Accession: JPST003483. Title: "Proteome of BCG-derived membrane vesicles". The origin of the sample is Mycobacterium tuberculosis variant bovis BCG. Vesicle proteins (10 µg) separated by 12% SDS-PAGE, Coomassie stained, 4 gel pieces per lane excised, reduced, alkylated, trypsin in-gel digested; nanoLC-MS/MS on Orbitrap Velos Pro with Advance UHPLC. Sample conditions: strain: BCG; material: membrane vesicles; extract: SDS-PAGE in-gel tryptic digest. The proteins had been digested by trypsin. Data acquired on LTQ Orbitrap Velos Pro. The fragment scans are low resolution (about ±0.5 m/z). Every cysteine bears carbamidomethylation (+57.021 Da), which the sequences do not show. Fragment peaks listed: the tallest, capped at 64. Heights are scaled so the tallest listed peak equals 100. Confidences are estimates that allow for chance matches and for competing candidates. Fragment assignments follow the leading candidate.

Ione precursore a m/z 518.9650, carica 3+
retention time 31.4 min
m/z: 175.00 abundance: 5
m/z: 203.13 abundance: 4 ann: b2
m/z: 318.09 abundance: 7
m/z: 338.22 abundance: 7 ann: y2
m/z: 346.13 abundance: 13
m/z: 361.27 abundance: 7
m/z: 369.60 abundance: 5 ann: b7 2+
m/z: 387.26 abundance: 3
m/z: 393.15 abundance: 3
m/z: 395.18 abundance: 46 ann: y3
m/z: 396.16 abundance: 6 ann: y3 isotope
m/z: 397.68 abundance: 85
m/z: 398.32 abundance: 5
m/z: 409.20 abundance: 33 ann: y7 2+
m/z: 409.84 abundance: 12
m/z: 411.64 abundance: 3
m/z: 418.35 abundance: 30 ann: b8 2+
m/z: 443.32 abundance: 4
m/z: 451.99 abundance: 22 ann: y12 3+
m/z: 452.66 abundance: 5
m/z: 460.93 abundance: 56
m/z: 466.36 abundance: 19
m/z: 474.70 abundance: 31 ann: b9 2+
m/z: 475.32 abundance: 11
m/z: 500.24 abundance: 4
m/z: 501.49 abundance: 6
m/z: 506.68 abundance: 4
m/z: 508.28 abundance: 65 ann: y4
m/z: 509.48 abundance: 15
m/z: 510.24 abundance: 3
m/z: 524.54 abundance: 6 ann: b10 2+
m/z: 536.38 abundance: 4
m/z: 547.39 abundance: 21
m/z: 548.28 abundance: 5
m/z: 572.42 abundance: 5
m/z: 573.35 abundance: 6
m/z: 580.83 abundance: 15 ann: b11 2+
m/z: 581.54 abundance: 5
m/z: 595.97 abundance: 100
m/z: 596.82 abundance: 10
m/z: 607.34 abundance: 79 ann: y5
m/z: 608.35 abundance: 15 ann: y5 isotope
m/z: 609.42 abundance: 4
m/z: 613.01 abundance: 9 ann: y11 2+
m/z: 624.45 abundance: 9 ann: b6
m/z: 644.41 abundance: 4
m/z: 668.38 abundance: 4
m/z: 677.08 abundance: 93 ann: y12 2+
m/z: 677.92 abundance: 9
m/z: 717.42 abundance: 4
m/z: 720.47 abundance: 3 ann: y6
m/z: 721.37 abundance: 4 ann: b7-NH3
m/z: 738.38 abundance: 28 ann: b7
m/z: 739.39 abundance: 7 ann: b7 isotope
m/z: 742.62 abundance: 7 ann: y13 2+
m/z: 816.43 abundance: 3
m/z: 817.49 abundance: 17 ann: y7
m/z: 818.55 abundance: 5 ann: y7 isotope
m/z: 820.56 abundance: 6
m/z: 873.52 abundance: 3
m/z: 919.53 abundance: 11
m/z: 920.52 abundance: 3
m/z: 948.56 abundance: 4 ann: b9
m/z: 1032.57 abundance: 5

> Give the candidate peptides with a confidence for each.
AMKPPVNPLVIGYR
Chance of being right: 0.99

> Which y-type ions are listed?
y2, y3, y4, y5, y6, y7, y11, y12 and y13.